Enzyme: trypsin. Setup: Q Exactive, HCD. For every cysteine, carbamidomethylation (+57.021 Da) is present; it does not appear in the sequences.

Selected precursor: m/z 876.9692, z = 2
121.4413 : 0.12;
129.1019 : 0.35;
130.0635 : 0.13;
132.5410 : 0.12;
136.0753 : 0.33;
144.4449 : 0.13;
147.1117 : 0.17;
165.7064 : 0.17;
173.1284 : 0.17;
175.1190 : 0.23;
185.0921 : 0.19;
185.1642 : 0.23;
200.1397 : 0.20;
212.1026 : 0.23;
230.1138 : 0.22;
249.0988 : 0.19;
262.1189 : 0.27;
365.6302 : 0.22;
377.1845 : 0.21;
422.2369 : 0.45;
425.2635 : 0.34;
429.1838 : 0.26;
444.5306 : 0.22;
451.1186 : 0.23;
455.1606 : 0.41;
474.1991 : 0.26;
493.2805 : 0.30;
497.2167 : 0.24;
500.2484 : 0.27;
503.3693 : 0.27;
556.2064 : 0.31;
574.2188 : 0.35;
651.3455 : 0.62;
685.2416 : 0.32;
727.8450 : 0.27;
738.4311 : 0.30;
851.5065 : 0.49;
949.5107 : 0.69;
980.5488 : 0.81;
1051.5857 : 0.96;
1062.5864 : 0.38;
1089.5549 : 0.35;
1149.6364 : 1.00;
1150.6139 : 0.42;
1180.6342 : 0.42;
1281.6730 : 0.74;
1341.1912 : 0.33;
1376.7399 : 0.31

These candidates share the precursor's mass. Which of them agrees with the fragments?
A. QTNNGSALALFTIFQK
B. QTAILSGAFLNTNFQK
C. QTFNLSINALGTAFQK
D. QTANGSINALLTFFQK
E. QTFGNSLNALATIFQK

Result: C, QTFNLSINALGTAFQK.

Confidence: 0.99
Marked peaks:
129.1019 y_1-H2O
147.1117 y_1
212.1026 b_2-H2O
230.1138 b_2
377.1845 b_3
422.2369 y_3
474.1991 b_4-NH3
493.2805 y_4
651.3455 y_6
949.5107 y_9
1062.5864 y_10
1149.6364 y_11
1376.7399 y_13